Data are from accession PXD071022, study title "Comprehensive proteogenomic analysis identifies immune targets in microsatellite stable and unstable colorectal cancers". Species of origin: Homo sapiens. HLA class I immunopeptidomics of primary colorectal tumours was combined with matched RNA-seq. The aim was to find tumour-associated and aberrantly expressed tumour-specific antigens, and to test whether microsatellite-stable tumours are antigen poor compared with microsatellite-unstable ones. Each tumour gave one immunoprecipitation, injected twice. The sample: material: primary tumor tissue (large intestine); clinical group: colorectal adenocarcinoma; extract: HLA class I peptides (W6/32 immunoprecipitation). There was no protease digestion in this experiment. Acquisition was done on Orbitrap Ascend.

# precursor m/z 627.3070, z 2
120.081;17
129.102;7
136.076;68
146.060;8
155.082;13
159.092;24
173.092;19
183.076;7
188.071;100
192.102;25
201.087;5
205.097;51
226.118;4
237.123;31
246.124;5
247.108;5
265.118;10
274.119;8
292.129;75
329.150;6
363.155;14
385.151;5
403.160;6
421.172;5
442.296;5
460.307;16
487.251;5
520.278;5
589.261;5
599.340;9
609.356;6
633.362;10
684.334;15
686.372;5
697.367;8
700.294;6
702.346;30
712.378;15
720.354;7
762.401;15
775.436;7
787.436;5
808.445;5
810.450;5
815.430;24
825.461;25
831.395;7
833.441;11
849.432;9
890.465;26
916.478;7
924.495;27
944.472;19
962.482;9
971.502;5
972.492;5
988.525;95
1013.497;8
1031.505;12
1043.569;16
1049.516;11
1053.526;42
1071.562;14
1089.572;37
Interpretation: EAYDKLLESW
Certainty: 99%
Also possible: none in contention
Mods: none; Theoretical neutral mass: 1252.5976 Da; Matched intensity: 43%; Cleavages seen: 7 of 9; Protein: Exportin-4 (XPO4, Q9C0E2); Protein positions: 401-410; Taxon: Homo sapiens; Neutral mass: 1252.599 Da
Ion assignments: 205.10 [y1] | 292.13 [y2] | 421.17 [y3] | 775.44 [y6] | 890.47 [y7] | 1053.53 [y8] | 201.09 [b2] | 720.35 [b6] | 833.44 [b7] | 962.48 [b8] | 1049.52 [b9] | 274.12 [y2-H2O] | 403.16 [y3-H2O] | 183.08 [b2-H2O] | 589.26 [b5-H2O] | 702.35 [b6-H2O] | 815.43 [b7-H2O] | 944.47 [b8-H2O] | 1031.51 [b9-H2O] | 173.09 [a2] | 520.28 [int YDKL] | 136.08 [imm Y] | 159.09 [imm W]
Likely interfering peptide: YTYLRINFY, charge 2, m/z 626.82; its peaks: 265.12 [b2] | 329.15 [y2] | 697.37 [b5] | 712.38 [y5] | 810.45 [b6] | 825.46 [y6] | 924.50 [b7] | 988.53 [y7] | 1071.56 [b8] | 1089.57 [y8]